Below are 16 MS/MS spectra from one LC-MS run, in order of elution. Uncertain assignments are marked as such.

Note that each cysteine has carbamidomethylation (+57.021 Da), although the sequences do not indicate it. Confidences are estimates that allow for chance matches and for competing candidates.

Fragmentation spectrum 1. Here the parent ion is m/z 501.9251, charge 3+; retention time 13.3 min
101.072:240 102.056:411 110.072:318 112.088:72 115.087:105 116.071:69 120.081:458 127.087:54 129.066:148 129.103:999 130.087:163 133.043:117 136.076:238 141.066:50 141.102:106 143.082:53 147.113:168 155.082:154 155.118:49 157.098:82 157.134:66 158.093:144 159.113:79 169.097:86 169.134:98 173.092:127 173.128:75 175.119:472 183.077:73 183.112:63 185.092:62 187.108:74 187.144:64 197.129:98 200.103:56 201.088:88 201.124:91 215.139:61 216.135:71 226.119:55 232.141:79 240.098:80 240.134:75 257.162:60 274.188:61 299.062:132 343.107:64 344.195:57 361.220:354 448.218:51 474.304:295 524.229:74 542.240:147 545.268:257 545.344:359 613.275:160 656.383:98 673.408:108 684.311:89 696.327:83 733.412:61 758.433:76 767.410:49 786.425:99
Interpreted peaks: y1 (175.119), y2 (274.188), y3 (361.220), y4 (474.304), y5 (545.344), b2 (201.088), y1-NH3 (158.093), y2-NH3 (257.162), y3-NH3 (344.195), b2-H2O (183.077), b3-H2O (343.107), b5-H2O (542.240), b6-H2O (613.275), b7-H2O (684.311), a1 (102.056), a2 (173.092), Imm-Q (101.072), Imm-R-NH3 (112.088), Imm-C(cam) (133.043)
Assignment: EACKAAAEQAISVR
Conf.: confident
Other contenders: nothing close
Formula: C61H106N20O22S
From protein: Exosome complex component 10 (EXOSC10, Q01780)
Order not fixed by the main ion series: E1-A2, C3-Q9

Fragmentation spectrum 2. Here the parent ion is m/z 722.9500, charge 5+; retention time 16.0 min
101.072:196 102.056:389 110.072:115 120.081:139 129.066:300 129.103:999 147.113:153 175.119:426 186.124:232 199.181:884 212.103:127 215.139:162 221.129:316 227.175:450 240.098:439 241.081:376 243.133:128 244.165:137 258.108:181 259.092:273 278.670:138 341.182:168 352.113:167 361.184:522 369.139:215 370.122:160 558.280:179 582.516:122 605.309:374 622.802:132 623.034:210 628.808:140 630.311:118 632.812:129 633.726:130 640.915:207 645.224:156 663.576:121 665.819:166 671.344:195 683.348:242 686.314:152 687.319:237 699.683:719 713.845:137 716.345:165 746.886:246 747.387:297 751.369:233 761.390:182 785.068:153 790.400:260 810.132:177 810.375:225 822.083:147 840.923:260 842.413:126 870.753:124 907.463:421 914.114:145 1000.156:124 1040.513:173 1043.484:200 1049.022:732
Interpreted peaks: y1 (175.119), y3 (361.184), y12 2+ (558.280), y13 2+ (622.802), y14 2+ (687.319), y15 2+ (751.369), y18 2+ (907.463), y18 3+ (605.309), y21 2+ (1049.022), y21 3+ (699.683), y23 3+ (761.390), y24 3+ (785.068), b2 (227.175), y7-NH3 (686.314), y11-H2O (1040.513), a2 (199.181), Imm-Q (101.072), Imm-E (102.056)
Assignment: ILEQEEEEEQAGKPGEPSKKEEGRAGAGLGDGER as its M+1 isotope
Conf.: likely
Other contenders: ILEQ[Deamidated]EEEEEQAGKPGEPSKKEEGRAGAGLGDGER [unlikely]; ILEQEEEEEQ[Deamidated]AGKPGEPSKKEEGRAGAGLGDGER [unlikely]
From protein: Serrate RNA effector molecule homolog (SRRT, Q9BXP5)

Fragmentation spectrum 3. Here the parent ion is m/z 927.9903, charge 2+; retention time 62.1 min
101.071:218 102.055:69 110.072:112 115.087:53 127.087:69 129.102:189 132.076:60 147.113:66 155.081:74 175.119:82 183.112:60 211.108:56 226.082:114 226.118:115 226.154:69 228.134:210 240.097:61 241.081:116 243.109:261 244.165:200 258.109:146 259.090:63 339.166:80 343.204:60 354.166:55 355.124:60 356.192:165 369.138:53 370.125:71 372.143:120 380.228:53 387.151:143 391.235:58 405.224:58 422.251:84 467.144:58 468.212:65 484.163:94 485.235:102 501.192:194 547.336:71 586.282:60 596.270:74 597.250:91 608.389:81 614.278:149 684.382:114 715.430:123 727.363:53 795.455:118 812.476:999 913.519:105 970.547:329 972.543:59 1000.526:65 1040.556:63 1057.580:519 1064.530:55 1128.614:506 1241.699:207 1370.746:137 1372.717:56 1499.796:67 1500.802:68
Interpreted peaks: y1 (147.113), y2 (244.165), y3 (391.235), y4 (547.336), y6 (715.430), y7 (812.476), y8 (913.519), y9 (970.547), y10 (1057.580), y11 (1128.614), y12 (1241.699), y13 (1370.746), y14 (1499.796), b2 (228.134), b3 (356.192), b4 (485.235), b5 (614.278), b6 (727.363), y1-H2O (129.102), y2-H2O (226.154), y7-NH3 (795.455), y10-NH3 (1040.556), b2-NH3 (211.108), b3-NH3 (339.166), b4-NH3 (468.212), b5-H2O (596.270), b5-NH3 (597.250), a5 (586.282), int. QE-H2O (240.097), int. EE-H2O (241.081), int. NQ (243.109), int. QE (258.109), int. EE (259.090), int. QEE-H2O (369.138), int. QEE (387.151), int. PPAR (422.251), int. NQEE (501.192), Imm-Q (101.071), Imm-E (102.055), y14 isotope (1500.802)
Assignment: INQEELASGTPPARFPK
Conf.: confident
Other contenders: nothing close
Formula: C82H131N23O26
From protein: FYN-binding protein 1 (FYB1, O15117)
Order not fixed by the main ion series: I1-N2, P12-A13

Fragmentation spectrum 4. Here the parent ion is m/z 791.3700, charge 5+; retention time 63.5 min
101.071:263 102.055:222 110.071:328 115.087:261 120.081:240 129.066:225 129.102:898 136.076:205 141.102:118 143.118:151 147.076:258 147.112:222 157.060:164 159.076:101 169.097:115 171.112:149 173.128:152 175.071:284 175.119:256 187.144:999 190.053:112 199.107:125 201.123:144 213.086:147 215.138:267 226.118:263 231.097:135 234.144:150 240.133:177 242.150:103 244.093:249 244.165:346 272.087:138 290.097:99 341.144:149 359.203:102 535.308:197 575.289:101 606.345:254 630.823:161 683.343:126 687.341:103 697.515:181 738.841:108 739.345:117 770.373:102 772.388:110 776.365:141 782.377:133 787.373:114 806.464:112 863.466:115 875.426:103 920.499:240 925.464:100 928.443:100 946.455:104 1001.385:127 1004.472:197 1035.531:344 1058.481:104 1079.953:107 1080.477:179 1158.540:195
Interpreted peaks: y1 (147.112), y2 (234.144), y5 (535.308), y6 (606.345), y8 (806.464), y10 (920.499), y11 (1035.531), y13 2+ (630.823), b2 (175.071), b3 (290.097), y1-H2O (129.102), b2-H2O (157.060), b3-H2O (272.087), b9-H2O (925.464), b23-NH3 2+ (1158.540), a2 (147.076), int. DPQ (341.144), Imm-Q (101.071), Imm-E (102.055)
Assignment: SSDQGLQKVGDSDGSSNLDGKKEDEDPQDGGSLASTLSK as its M+1 isotope
Conf.: probable
Other contenders: nothing close
Formula: C158H259N47O71
From protein: G patch domain-containing protein 8 (GPATCH8, Q9UKJ3)
Order not fixed by the main ion series: Q4-D26, P27-Q28, S32-L33, S35-L37

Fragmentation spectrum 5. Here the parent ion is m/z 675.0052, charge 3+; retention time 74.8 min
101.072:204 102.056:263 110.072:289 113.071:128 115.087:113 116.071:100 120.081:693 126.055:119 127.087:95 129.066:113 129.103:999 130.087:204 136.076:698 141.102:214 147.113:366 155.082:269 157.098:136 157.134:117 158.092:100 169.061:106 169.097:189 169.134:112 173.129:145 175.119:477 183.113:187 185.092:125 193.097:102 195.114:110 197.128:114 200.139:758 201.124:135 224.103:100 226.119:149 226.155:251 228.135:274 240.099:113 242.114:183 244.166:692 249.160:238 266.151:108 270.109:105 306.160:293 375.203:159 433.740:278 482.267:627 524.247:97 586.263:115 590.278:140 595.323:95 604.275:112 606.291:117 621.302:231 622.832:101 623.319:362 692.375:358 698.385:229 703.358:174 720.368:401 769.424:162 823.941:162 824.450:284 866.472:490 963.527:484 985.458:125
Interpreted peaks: y1 (147.113), y2 (244.166), y7 (698.385), y8 (769.424), y9 (866.472), y9 2+ (433.740), y10 (963.527), y10 2+ (482.267), b2 (228.135), b3 (375.203), y1-H2O (129.103), y1-NH3 (130.087), y2-H2O (226.155), b5-NH3 (586.263), a2 (200.139), int. GPS-H2O (224.103), int. PAG (226.119), int. GPS (242.114), int. PPA (266.151), int. PAGPSN (524.247), Imm-Q (101.072), Imm-F (120.081)
Assignment: NLFNNQGNASPPAGPSNVPK
Conf.: probable
Other contenders: nothing close
Formula: C87H135N27O29
From protein: FYN-binding protein 1 (FYB1, O15117)
Order not fixed by the main ion series: N1-L2, N4-S10, G14-V18

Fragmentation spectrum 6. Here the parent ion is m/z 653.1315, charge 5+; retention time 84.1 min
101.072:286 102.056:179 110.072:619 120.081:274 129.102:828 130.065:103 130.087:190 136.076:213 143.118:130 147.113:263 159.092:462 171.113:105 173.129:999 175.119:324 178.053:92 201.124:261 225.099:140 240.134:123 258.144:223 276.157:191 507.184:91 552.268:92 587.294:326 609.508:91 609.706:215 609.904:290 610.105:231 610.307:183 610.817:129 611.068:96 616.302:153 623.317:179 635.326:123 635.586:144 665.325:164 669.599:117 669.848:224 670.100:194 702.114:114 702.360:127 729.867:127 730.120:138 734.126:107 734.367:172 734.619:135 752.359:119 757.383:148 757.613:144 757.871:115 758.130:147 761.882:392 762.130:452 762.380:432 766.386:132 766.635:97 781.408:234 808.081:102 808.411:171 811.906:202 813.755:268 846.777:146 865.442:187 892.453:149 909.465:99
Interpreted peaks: y1 (175.119), y21 3+ (813.755), y22 3+ (846.777), b2 (201.124), a2 (173.129), Imm-Q (101.072), Imm-E (102.056), Imm-H (110.072)
Assignment: SLQEEHVAVAQLREEAERRAQQQAEAER
Conf.: possible
Other contenders: nothing close
Looks chimeric with: ISHGEVLEWQKTFEEK [z=3] - y1 (147.113), y2 (276.157), y4 (552.268), b6 (623.317), y6 (781.408), b8 (865.442), y7 (909.465)

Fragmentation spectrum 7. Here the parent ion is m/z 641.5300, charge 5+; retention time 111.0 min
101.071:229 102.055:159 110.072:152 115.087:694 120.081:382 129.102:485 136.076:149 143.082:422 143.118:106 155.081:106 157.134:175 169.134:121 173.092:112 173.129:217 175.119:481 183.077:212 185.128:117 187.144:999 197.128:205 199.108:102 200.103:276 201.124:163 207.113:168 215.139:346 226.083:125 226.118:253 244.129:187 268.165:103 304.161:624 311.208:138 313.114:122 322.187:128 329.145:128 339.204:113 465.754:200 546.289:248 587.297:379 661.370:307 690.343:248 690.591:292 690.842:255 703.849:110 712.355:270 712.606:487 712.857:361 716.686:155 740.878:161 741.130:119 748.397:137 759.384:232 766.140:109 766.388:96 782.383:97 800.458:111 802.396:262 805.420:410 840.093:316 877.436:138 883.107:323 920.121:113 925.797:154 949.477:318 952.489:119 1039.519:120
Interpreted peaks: y1 (175.119), y2 (304.161), y4 (546.289), y7 2+ (465.754), y9 2+ (587.297), y17 3+ (716.686), y18 3+ (759.384), y19 3+ (802.396), y20 3+ (840.093), y21 3+ (883.107), y22 3+ (925.797), y23 3+ (949.477), b2 (143.082), b3 (244.129), b3-H2O (226.118), b4-H2O (339.204), a2 (115.087), int. AQE (329.145), Imm-Q (101.071), Imm-E (102.055), Imm-F (120.081)
Assignment: AATLAQELEKFNRDQKADQDRLDLEER as its M+1 isotope
Conf.: probable
Other contenders: nothing close
Formula: C134H220N42O49
From protein: Structural maintenance of chromosomes protein 1A (SMC1A, Q14683)
Order not fixed by the main ion series: F11-D18, Q19-D20, R21-D23, L24-E25

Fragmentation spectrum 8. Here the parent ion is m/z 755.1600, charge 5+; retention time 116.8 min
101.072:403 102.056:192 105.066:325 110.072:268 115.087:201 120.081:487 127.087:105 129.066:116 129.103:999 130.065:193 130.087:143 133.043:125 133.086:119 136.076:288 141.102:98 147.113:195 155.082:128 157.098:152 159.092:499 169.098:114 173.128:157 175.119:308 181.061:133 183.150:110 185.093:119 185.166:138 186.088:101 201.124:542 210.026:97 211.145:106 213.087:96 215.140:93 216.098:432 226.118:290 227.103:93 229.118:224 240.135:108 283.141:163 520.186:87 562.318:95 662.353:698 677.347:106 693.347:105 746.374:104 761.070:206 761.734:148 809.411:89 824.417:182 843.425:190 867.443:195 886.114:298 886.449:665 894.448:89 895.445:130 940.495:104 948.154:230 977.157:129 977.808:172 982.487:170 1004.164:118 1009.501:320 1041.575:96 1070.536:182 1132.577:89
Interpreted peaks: y1 (175.119), y9 (1070.536), y11 2+ (662.353), y19 3+ (761.070), y21 3+ (843.425), y23 3+ (886.114), y24 3+ (948.154), y25 3+ (977.157), y26 3+ (1009.501), b2 (216.098), b5 (520.186), y19-NH3 2+ (1132.577), int. GPQ (283.141), Imm-Q (101.072), Imm-E (102.056), Imm-H (110.072), Imm-F (120.081), Imm-C(cam) (133.043), Imm-W (159.092), y23 3+ isotope (886.449)
Assignment: SQSCGPQPSWGASCPELRPHVEPRPLPSFCPPR as its M+1 isotope
Conf.: probable
Other contenders: SQSCGPQ[Deamidated]PSWGASCPELRPHVEPRPLPSFCPPR [unlikely]
The extra dalton could be deamidation or an isotope peak.
Formula: C163H248N50O48S3
From protein: Keratinocyte proline-rich protein (KPRP, Q5T749)
Order not fixed by the main ion series: S1-Q2, S3-G5, P6-Q7, G11-A12, S13-C14, P15-E22, P23-R24, P25-P32

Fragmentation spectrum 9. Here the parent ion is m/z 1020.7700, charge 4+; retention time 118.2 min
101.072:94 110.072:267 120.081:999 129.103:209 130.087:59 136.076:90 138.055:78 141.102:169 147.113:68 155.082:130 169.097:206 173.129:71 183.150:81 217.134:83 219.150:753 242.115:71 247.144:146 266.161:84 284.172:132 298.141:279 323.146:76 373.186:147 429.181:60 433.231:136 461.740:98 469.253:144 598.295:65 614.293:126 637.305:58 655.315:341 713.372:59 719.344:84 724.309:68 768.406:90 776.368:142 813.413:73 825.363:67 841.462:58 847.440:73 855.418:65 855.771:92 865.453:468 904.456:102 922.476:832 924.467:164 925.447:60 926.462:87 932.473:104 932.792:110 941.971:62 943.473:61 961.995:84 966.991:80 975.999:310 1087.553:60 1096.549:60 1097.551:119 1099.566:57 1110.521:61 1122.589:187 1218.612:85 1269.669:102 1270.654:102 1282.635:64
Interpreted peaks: y1 (147.113), y2 (284.172), y5 (469.253), y6 (598.295), y7 (655.315), y8 (768.406), y9 (865.453), y9 2+ (433.231), y10 (922.476), y10 2+ (461.740), y12 (1122.589), y13 (1269.669), y19 2+ (941.971), b2 (247.144), b23 3+ (813.413), y1-H2O (129.103), y1-NH3 (130.087), y2-H2O (266.161), y7-H2O (637.305), y9-H2O (847.440), y10-H2O (904.456), a2 (219.150), int. PA-CO (141.102), int. PG (155.082), int. PA (169.097), int. PGS (242.115), int. PAE (298.141), int. GQH (323.146), int. PFQ (373.186), int. PAEM (429.181), int. PGSPFQ (614.293), Imm-Q (101.072), Imm-H (110.072), Imm-F (120.081), Imm-Y (136.076)
Assignment: FVPAEMGTHTVSVKYKGQHVPGSPFQFTVGPLGEGGAHK as its M+1 isotope
Conf.: likely
Other contenders: FVPAEMGTHTVSVKYKGQ[Deamidated]HVPGSPFQFTVGPLGEGGAHK [unlikely]
From protein: Filamin-A (FLNA, P21333)

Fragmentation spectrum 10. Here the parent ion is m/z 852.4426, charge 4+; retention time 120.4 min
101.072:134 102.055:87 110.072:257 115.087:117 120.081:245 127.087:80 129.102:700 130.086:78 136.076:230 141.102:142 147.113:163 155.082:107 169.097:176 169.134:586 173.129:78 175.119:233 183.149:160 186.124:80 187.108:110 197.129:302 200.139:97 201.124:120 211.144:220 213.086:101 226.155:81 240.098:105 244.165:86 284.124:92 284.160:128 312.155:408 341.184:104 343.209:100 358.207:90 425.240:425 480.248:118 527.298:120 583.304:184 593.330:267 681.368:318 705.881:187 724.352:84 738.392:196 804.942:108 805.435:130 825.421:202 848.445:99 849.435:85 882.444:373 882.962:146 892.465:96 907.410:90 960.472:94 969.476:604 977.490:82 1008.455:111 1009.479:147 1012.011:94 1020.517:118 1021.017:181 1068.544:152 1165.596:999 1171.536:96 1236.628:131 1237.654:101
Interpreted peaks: y1 (175.119), y3 (343.209), y5 (527.298), y7 (681.368), y7 2+ (341.184), y8 (738.392), y9 (825.421), y10 (882.444), y11 (969.476), y12 (1068.544), y13 (1165.596), y13 2+ (583.304), y14 (1236.628), b2 (211.144), b4 (425.240), b6 (593.330), b13 2+ (705.881), b16 2+ (848.445), b17-H2O 2+ (882.962), b19-NH3 2+ (977.490), b20-H2O 2+ (1020.517), a2 (183.149), int. GP-CO (127.087), int. PA-CO (141.102), int. GP (155.082), int. PA (169.097), int. PV-CO (169.134), int. SL-CO (173.129), int. VS (187.108), int. PV (197.129), int. SL (201.124), int. DP (213.086), int. DPA (284.124), int. PVS (284.160), int. PVD (312.155), int. PVDPA (480.248), b20-H2O 2+ isotope (1021.017)
Assignment: LPVDPAPPCPRPLPTSSTSSLAPVSGSGPGPSPAR
Conf.: confident
Other contenders: nothing close
Formula: C148H240N42O48S
From protein: E1A-binding protein p400 (EP400, Q96L91)
Order not fixed by the main ion series: L1-P2, V3-D4, P5-A6, P7-L13, P14-S16, S17-L21, P29-G30, P31-S32, P33-A34

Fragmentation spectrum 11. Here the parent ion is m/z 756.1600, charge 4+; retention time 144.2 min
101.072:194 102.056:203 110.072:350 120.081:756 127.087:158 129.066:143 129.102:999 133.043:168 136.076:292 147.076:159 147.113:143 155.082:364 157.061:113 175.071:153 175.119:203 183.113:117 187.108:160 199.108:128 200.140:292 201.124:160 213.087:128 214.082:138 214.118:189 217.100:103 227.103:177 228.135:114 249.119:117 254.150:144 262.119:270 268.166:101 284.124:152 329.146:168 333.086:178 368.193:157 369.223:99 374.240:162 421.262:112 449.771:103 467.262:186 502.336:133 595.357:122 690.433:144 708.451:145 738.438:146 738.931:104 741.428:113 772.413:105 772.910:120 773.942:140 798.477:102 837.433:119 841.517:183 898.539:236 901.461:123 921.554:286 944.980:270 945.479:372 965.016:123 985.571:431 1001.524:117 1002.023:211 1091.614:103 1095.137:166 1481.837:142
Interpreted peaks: y1 (147.113), y4 (374.240), y5 (502.336), y8 (841.517), y8 2+ (421.262), y9 (898.539), y9 2+ (449.771), y10 (985.571), y15 (1481.837), y15 2+ (741.428), y22 2+ (1095.137), b2 (175.071), y1-H2O (129.102), b2-H2O (157.061), b3-H2O (214.082), a2 (147.076), int. GGL (228.135), int. PGV (254.150), int. LPG (268.166), int. GPE (284.124), int. DVN (329.146), int. GCD (333.086), int. PGVN (368.193), int. PGVNV (467.262), int. PGVNVK (595.357), Imm-Q (101.072), Imm-E (102.056), Imm-C(cam) (133.043)
Assignment: SSGCDVNLPGVNVKLPTGQISGPEIKGGLK
Conf.: probable
Other contenders: nothing close
Formula: C130H221N37O43S
From protein: Neuroblast differentiation-associated protein AHNAK (AHNAK, Q09666)
Order not fixed by the main ion series: G3-L8, P9-L15, P16-I20, P23-I25, G27-L29

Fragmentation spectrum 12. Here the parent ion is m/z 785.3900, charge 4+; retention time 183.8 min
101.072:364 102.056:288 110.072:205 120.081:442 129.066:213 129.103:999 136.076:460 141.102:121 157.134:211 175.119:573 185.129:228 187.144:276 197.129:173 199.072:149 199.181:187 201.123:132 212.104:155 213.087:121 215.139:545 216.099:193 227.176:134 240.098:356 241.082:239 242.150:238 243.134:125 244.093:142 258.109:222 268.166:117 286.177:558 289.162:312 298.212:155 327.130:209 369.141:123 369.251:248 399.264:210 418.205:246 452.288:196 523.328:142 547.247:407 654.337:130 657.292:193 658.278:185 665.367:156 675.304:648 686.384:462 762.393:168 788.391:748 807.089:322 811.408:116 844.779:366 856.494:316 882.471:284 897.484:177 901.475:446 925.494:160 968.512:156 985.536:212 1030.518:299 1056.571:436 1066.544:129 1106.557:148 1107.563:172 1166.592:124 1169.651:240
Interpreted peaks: y1 (175.119), y2 (289.162), y3 (418.205), y4 (547.247), y5 (675.304), y6 (788.391), y7 (901.475), y8 (1030.518), y5-H2O (657.292), y5-NH3 (658.278), Imm-Q (101.072), Imm-E (102.056), Imm-F (120.081)
Assignment: SSKLTKDFSALESQ[Deamidated]LQDTQELLQEENR
Conf.: unlikely
Other contenders: SSKLTKDFSALESQLQDTQ[Deamidated]ELLQEENR [unlikely]; SSKLTKDFSALESQLQ[Deamidated]DTQELLQEENR [unlikely]; SSKLTKDFSALESQLQDTQELLQEENR as its M+1 isotope [unlikely]
From protein: Myosin-9 (MYH9, P35579)

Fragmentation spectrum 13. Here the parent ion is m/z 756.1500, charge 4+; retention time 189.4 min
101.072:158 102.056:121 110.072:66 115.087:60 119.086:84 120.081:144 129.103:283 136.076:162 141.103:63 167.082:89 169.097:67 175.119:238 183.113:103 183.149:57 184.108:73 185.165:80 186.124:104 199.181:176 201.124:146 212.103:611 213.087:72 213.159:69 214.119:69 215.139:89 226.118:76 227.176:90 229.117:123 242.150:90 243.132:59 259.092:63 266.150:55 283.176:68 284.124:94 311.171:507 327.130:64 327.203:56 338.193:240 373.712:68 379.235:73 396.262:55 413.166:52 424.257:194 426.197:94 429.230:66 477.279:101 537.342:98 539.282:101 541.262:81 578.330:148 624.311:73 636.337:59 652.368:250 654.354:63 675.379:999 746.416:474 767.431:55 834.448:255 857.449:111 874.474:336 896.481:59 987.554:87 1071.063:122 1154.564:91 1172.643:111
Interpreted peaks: y1 (175.119), y4 (477.279), y5 (578.330), y6 (675.379), y6 2+ (338.193), y7 (746.416), y7 2+ (373.712), y8 (874.474), y9 (987.554), y19 2+ (1071.063), b2 (229.117), b5 (539.282), b6 (652.368), y8-NH3 (857.449), y8-NH3 2+ (429.230), a2 (201.124), int. DPA (284.124), int. PNV (311.171), int. DPN (327.130), int. NVL (327.203), int. PADE (413.166), int. PNVL (424.257), int. DPNV (426.197), int. PNVLL (537.342), int. PADEK (541.262), Imm-Q (101.072), Imm-E (102.056)
Assignment: IDPNVLLDPADEKLLEEEIQAPTSSKR as its M+1 isotope
Conf.: probable
Other contenders: nothing close
Formula: C131H218N34O47
From protein: RNA polymerase II-associated factor 1 homolog (PAF1, Q8N7H5)
Order not fixed by the main ion series: I1-D2, P3-V5, L7-D8, P9-E18, S24-K26

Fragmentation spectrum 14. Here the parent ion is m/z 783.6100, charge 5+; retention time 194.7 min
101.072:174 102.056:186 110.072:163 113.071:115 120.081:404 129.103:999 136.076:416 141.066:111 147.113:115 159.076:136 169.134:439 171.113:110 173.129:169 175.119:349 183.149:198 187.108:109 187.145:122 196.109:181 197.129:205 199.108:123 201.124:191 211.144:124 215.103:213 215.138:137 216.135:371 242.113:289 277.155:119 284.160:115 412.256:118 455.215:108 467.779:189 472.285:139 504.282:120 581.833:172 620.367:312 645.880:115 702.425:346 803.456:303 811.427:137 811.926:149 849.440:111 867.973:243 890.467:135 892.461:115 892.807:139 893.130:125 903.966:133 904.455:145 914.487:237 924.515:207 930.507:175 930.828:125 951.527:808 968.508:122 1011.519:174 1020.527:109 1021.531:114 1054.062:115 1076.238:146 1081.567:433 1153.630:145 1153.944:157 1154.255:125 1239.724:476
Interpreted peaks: y1 (175.119), y7 2+ (467.779), y9 2+ (581.833), y10 2+ (645.880), y11 2+ (702.425), y13 2+ (803.456), y14 2+ (867.973), y15 2+ (924.515), y17 2+ (1054.062), y22 3+ (892.461), y24 3+ (968.508), y25 3+ (1011.519), y27 3+ (1081.567), b2 (159.076), b17 2+ (903.966), b2-H2O (141.066), b3-H2O (242.113), int. PVS (284.160), int. PVSK (412.256), int. PLED (455.215), Imm-Q (101.072), Imm-E (102.056), Imm-F (120.081)
Assignment: GTTPVSKPLEDIEARPDMQLESDLKLDRLETFLR as its M+1 isotope
Conf.: likely
Other contenders: GTTPVSKPLEDIEARPDMQ[Deamidated]LESDLKLDRLETFLR [unlikely]
The extra dalton could be deamidation or an isotope peak.
From protein: Supervillin (SVIL, O95425)

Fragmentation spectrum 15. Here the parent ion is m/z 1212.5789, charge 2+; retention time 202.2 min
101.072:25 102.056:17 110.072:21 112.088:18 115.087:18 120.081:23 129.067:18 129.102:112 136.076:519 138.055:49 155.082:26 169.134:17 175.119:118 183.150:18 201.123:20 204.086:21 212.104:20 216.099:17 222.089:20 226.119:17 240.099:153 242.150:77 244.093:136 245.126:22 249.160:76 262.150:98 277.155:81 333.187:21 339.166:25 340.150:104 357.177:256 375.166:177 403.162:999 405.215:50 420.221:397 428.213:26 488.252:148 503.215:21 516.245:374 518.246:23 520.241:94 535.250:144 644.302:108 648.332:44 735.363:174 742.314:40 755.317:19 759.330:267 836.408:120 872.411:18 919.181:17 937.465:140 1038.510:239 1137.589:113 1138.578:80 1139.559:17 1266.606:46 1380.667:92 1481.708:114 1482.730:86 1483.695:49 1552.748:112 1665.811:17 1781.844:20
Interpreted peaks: y1 (175.119), y2 (262.150), y3 (333.187), y4 (420.221), y5 (535.250), y6 (648.332), y7 (735.363), y8 (836.408), y9 (937.465), y10 (1038.510), y11 (1137.589), y12 (1266.606), y13 (1380.667), y14 (1481.708), y15 (1552.748), y16 (1665.811), b2 (240.099), b3 (403.162), b4 (516.245), b5 (644.302), b6 (759.330), b7 (872.411), y2-NH3 (245.126), b2-H2O (222.089), b6-NH3 (742.314), a2 (212.104), a3 (375.166), a4 (488.252), int. VT (201.123), int. TN (216.099), int. LQ (242.150), int. QD (244.093), int. YL-CO (249.160), int. YL (277.155), int. LQD (357.177), int. QYL (405.215), int. QDLA (428.213), int. YLQD (520.241), Imm-Q (101.072), Imm-E (102.056), Imm-R-NH3 (112.088), Imm-Y (136.076)
Assignment: [Gln->pyro-Glu]-QQYLQDLATNEVTTTSLDSASR
Conf.: confident
Other contenders: nothing close
Formula: C101H162N28O41
From protein: Signal-induced proliferation-associated protein 1 (SIPA1, Q96FS4)
Order not fixed by the main ion series: Q1-Q2

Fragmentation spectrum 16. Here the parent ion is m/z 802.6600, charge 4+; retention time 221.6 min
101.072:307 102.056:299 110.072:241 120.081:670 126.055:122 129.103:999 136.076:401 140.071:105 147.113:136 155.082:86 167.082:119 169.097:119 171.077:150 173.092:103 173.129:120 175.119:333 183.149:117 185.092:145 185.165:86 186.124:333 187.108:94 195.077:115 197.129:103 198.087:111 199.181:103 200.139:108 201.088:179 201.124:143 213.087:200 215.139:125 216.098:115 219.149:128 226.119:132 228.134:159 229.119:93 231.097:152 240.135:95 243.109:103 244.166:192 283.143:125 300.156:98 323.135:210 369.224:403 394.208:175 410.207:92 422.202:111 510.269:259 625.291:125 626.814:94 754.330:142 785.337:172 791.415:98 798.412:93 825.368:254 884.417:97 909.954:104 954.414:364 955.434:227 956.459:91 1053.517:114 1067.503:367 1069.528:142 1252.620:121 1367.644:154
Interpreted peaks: y1 (175.119), y4 (510.269), y5 (625.291), y6 (754.330), y7 (825.368), y8 (954.414), y9 (1067.503), y11 (1252.620), y11 2+ (626.814), y12 (1367.644), b2 (216.098), y16-NH3 2+ (909.954), b2-H2O (198.087), b8-H2O (785.337), b9-H2O (884.417), b15-H2O 2+ (798.412), a1 (101.072), Imm-E (102.056), Imm-F (120.081)
Assignment: QSTETAANVKELVQNLLDGKIEAEDFTSR as its M+1 isotope
Conf.: probable
Other contenders: nothing close
Formula: C136H224N38O51
From protein: Transcription initiation factor TFIID subunit 4 (TAF4, O00268)
Order not fixed by the main ion series: Q1-S2, T3-L17, G19-K20, F26-S28

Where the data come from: Sample from Homo sapiens. The sample: material: peripheral blood mononuclear cells; treatment: inflammatory stimulation plus dexamethasone; extract: nuclear proteins; method: Q Exactive LC-MS/MS. Proteins were proteolysed with trypsin. The fragments were produced by HCD.